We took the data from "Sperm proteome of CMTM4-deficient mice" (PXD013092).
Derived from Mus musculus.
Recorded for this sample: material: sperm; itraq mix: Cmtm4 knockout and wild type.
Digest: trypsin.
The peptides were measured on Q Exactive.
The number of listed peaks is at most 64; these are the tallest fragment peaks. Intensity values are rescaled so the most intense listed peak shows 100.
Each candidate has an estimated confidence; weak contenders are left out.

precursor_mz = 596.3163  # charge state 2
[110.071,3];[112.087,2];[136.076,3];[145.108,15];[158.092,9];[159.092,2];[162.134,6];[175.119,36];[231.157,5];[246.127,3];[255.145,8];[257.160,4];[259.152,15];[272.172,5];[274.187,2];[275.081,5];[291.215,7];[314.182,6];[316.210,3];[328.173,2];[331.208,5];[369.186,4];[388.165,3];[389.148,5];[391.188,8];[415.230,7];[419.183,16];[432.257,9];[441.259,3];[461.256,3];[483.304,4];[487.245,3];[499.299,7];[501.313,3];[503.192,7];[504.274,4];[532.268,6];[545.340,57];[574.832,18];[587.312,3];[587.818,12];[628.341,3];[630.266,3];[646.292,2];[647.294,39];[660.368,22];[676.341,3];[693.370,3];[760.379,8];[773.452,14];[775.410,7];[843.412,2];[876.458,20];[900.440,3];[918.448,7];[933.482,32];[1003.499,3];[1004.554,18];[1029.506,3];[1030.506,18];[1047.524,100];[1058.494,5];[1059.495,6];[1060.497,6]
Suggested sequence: [+144.1021]-NC[+57.0215]IDITGVR
Confidence: near certain
Modifications: an iTRAQ 4-plex tag on the N-terminus and carbamidomethylation on C2 | Theoretical neutral mass: 1190.6199 Da | Intensity explained: 53% | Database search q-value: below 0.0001 | From protein: Vesicular integral-membrane protein VIP36 (Lman2, Q9DBH5) | Precursor neutral mass: 1190.618 Da
Peak annotations:
[110.071,3] <unknown>;[112.087,2] <imm(R-NH3)>;[136.076,3] <unknown>;[145.108,15] <cleaved tag>;[158.092,9] <y1-NH3>;[159.092,2] <unknown>;[162.134,6] <unknown>;[175.119,36] <y1>;[231.157,5] <a1>;[246.127,3] <unknown>;[255.145,8] <unknown>;[257.160,4] <y2-NH3>;[259.152,15] <b1>;[272.172,5] <unknown>;[274.187,2] <y2>;[275.081,5] <unknown>;[291.215,7] <unknown>;[314.182,6] <y3-NH3>;[316.210,3] <unknown>;[328.173,2] <unknown>;[331.208,5] <y3>;[369.186,4] <unknown>;[388.165,3] <unknown>;[389.148,5] <internal C[+57.0215]ID>;[391.188,8] <a2>;[415.230,7] <y4-NH3>;[419.183,16] <b2>;[432.257,9] <y4>;[441.259,3] <unknown>;[461.256,3] <unknown>;[483.304,4] <unknown>;[487.245,3] <unknown>;[499.299,7] <unknown>;[501.313,3] <unknown>;[503.192,7] <unknown>;[504.274,4] <a3>;[532.268,6] <b3>;[545.340,57] <y5>;[574.832,18] <unknown>;[587.312,3] <parent-H2O²⁺>;[587.818,12] <unknown>;[628.341,3] <unknown>;[630.266,3] <b4-NH3>;[646.292,2] <unknown>;[647.294,39] <b4>;[660.368,22] <y6>;[676.341,3] <unknown>;[693.370,3] <unknown>;[760.379,8] <b5>;[773.452,14] <y7>;[775.410,7] <unknown>;[843.412,2] <b6-H2O>;[876.458,20] <unknown>;[900.440,3] <b7-H2O>;[918.448,7] <b7>;[933.482,32] <y8>;[1003.499,3] <unknown>;[1004.554,18] <unknown>;[1029.506,3] <unknown>;[1030.506,18] <unknown>;[1047.524,100] <unknown>;[1058.494,5] <unknown>;[1059.495,6] <unknown>;[1060.497,6] <unknown>